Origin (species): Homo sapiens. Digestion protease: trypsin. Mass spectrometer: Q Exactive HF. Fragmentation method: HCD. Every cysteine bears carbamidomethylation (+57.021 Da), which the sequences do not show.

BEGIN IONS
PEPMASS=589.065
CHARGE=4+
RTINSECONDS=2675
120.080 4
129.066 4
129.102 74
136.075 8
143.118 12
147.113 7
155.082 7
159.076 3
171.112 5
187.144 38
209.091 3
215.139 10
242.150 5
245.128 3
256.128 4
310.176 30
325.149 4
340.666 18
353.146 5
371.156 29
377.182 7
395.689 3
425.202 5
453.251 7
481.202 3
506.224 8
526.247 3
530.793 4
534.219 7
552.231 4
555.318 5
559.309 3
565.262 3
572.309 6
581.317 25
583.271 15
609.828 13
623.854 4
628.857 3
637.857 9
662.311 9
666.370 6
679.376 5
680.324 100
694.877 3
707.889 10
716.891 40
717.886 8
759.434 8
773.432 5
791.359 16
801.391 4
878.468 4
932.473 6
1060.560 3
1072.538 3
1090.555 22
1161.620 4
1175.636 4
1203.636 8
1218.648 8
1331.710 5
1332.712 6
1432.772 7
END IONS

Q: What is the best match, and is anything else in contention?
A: TIKPDVRSYTITGLQPGTDYK
Posterior probability: 98%

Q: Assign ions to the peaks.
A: y1 +K (147.113), y2 +Y (310.176), y3 +D (425.202), y4 +T (526.247), y5 +G (583.271), y6 +P (680.324), y6(2+) (340.666), b2 +TI (215.139), b5 +KPD (555.318), b9(2+) (530.793), b10 +T (1161.620), b10(2+) (581.317), b11(2+) +I (637.857), b13 +TG (1432.772), b13(2+) (716.891), b14(2+) +L (773.432), y1-H2O (129.102), y5-H2O (565.262), y6-H2O (662.311), y7-NH3 (791.359), y7-H2O(2+) (395.689), b10-H2O(2+) (572.309), b11-H2O(2+) (628.857), b12-H2O(2+) (679.376), b13-H2O(2+) (707.889), a2 (187.144), internal GL-CO (143.118), internal PG (155.082), internal TG (159.076), internal GL (171.112), internal LQ (242.150), internal PGT (256.128), internal PGTD (371.156), internal PGTDY (534.219), immonium Y (136.075)

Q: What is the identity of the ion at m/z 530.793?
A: The identity of the m/z 530.793 peak is b9(2+): the first 9 residues (TIKPDVRSY), charge 2+.